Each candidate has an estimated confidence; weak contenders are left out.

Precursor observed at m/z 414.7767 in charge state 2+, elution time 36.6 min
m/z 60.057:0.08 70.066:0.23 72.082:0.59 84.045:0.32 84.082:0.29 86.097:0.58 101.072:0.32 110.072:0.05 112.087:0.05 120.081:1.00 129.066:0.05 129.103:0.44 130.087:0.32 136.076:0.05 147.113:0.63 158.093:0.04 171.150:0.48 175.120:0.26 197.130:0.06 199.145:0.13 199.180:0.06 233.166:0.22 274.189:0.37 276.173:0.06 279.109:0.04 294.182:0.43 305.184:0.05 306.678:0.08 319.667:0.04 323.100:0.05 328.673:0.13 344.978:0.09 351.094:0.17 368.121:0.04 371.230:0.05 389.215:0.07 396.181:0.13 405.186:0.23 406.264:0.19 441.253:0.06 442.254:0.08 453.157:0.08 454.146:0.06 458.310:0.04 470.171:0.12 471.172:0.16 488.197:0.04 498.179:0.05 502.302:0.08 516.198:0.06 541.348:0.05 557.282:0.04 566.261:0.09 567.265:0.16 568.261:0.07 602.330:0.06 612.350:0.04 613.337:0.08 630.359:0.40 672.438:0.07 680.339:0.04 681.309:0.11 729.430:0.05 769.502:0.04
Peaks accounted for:
175.120  y1 +R
672.438  y6
541.348  b5
158.093  y1-NH3
406.264  precursor-NH3++
86.097  L/I immonium
112.087  R-NH3 immonium
Candidate sequences:
1) RALLSLR - high, 90%
Modified residues: none
Chemical formula: C36H69N13O9
Precursor error: +5.7 ppm
Residues whose order the peaks leave open: A2-S5
Further peaks fit a co-eluting peptide: VVQLDVR (2+), giving b2 199.145, y2 274.189, y3 389.215, y4 502.302, y5 630.359, y6 729.430

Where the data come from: The sample was taken from Homo sapiens. Conditions of this sample: strain: HEK293T; material: cells; genotype: overexpression of Flag-tagged human RIPK1; treatment: anti-Flag pull-down of Flag-RIPK1; extract: anti-Flag immunoprecipitate, in-gel tryptic digest. Protein cleavage by trypsin. Measured on Orbitrap Fusion (HCD).